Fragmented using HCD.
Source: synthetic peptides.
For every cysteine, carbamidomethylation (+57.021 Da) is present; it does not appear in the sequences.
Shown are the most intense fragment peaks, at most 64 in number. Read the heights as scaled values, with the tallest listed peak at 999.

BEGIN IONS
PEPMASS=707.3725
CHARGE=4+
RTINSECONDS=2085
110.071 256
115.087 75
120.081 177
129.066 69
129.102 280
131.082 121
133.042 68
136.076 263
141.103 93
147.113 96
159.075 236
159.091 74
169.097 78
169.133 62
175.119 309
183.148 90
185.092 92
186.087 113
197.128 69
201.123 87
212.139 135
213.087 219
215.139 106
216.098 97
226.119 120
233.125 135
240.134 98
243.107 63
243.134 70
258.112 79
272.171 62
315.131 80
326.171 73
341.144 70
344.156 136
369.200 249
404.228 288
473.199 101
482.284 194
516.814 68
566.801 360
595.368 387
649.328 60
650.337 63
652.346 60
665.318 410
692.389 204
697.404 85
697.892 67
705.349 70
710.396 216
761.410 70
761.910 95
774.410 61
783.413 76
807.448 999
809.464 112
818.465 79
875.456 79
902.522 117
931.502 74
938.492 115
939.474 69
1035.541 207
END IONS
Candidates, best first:
  TGGQELEQTGLRPKAGAPPMPDLLGHR (high)
Mods: none | Matched intensity: 61% | Bond coverage: 13 of 26 | Observed mass: 2825.461 Da | Residues the ladder does not order: T1-G2, L6-A17, G25-H26
Annotated peaks:
ion	m/z
y1 +R	175.12
y3 +GH	369.20
y4 +L	482.28
y5 +L	595.37
y6 +D	710.40
y7 +P	807.45
y7^2	404.23
y8 +M	938.49
y9 +P	1035.54
y10^2 +P	566.80
b2 +TG	159.08
b3 +G	216.10
b4 +Q	344.16
b5 +E	473.20
y6-H2O	692.39
a2	131.08
int AG	129.07
int AP-CO	141.10
int AP	169.10
int PD-CO	185.09
int GQ	186.09
int PD	213.09
int EL-CO	215.14
int GAP	226.12
int GGQ	243.11
int EL	243.13
int GQE	315.13
int PDL	326.17
imm. H	110.07